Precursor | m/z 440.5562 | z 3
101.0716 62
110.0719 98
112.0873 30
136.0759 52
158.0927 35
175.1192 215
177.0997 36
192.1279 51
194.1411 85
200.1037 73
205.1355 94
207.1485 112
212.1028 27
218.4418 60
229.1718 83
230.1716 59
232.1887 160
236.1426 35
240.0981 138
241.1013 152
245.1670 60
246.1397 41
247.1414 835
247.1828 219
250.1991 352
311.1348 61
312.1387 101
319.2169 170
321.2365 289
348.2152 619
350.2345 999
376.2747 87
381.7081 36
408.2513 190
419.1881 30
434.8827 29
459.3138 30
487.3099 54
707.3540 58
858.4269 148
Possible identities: {"[+229.1629]-TGVYNHEDR": "90%"}
Modified residues: a TMT 6/10/11-plex tag on the N-terminus; Calculated monoisotopic mass: 1318.6469 Da; Precursor mass error: -0.1 ppm; Explained intensity: 10%; Cleavages seen: 3 of 8; Stretches of unproven order: T1-V3, Y4-H6, E7-D8
Ions assigned:
m/z 110.0719: imm H
m/z 112.0873: imm R-NH3
m/z 136.0759: imm Y
m/z 158.0927: y1-NH3
m/z 175.1192: y1
m/z 230.1716: whole tag
m/z 419.1881: y3
m/z 434.8827: p-NH3+++
m/z 459.3138: a3
m/z 487.3099: b3

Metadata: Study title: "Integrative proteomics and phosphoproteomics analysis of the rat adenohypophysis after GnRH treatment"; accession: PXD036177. Sample species: Rattus norvegicus. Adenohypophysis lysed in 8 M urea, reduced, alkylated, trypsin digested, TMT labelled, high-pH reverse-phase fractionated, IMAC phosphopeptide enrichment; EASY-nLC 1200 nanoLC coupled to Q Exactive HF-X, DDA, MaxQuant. Conditions of this sample: material: adenohypophysis; multiplexed conditions: negative control and GnRH (gonadorelin) treated. The proteins were cleaved with trypsin. Fragmentation mode: HCD.